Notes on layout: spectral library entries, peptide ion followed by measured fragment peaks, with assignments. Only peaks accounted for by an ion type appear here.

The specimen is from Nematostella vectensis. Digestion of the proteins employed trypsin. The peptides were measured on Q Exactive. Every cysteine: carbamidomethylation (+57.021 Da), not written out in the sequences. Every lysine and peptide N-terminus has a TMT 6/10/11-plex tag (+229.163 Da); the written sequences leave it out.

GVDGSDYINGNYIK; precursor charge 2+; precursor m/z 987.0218
136.075 17 immonium Y
230.169 100 cleaved tag
287.191 19 b1
358.264 12 a2
376.274 77 y1
386.259 16 b2
489.358 21 y2
501.285 73 b3
645.339 7 b5
652.421 14 y3
760.365 59 b6
823.485 16 y5
923.427 33 b7
937.528 22 y6
1036.511 20 b8
1050.610 10 y7
1150.546 7 b9
1213.673 20 y8
1321.616 15 b11
1472.755 18 y11
1484.684 13 b12
1597.764 10 b13
Certainty: very strong, 99%

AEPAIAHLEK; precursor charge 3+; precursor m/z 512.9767
102.055 2 immonium E
110.071 100 immonium H
111.073 4 immonium H iso1
169.096 2 int PA
181.107 5 int AH-CO
209.102 9 int AH
223.154 9 int HL-CO
230.169 17 cleaved tag
251.149 7 int HL
301.206 6 b1
322.185 2 int IAH
376.274 22 y1
402.253 3 a2
430.248 25 b2
487.306 5 y2-H2O
505.316 44 y2
527.300 6 b3
570.342 7 a4
598.337 48 b4
618.399 42 y3
683.426 9 a5
711.420 27 b5
754.462 4 a6
755.458 26 y4
782.457 40 b6
826.494 8 y5
891.520 2 a7
919.515 7 b7
1107.666 3 y8
Certainty: very strong, 99%

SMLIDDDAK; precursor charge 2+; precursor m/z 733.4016
230.169 100 cleaved tag
289.206 11 a1
317.201 38 b1
376.274 27 y1
420.246 10 a2
447.311 63 y2
448.241 31 b2
533.330 11 a3
561.324 32 b3
674.408 12 b4
677.363 18 y4
789.434 18 b5
792.390 12 y5
904.459 12 b6
905.468 24 y6
1018.556 4 y7
Certainty: very strong, 99%

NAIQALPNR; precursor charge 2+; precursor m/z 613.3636
112.087 16 immonium R-NH3
158.092 11 y1-NH3
175.118 88 y1
212.102 19 int PN
230.169 100 cleaved tag
272.134 16 y2-NH3
316.216 10 a1
344.212 39 b1
369.187 59 y3-NH3
386.213 30 y3
387.254 19 a2
415.249 41 b2
528.332 37 b3
570.335 13 y5
656.390 49 b4
698.391 20 y6
727.427 80 b5
811.475 22 y7
840.509 50 b6
882.512 24 y8
Certainty: very strong, 99%